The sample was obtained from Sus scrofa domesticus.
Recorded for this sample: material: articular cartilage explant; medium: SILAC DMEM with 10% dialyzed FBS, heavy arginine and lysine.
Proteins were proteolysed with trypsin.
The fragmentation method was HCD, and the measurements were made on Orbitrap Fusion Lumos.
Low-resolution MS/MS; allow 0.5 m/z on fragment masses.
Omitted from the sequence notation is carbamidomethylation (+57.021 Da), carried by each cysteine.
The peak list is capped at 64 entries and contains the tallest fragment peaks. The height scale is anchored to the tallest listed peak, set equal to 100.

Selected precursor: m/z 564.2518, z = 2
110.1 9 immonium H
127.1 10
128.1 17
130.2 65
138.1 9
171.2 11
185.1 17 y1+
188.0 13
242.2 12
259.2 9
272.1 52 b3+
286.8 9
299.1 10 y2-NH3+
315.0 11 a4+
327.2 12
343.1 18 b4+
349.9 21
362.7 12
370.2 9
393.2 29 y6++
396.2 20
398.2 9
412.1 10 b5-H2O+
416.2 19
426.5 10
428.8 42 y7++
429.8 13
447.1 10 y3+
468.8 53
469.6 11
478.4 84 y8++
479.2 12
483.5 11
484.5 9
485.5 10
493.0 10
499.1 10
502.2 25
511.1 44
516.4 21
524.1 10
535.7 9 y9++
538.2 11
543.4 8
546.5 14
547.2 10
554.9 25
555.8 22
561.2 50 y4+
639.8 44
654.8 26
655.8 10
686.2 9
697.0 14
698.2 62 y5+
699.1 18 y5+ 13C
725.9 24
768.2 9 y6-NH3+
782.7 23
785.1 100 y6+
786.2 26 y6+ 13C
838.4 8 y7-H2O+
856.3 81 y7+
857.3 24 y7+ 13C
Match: GDVASHNMMR[+10.0083]
Est. probability: 0.99
Formula: C37[13C]6H72N12[15N]4O15S2 | Calculated mass: 1126.4887 Da | Mass error: +0.3 ppm | Matched intensity: 48% | Protein: Collagen alpha-1(XII) chain (COL12A1, A0A4X1UX90) | Measured neutral mass: 1126.489 Da | Order taken from the database: none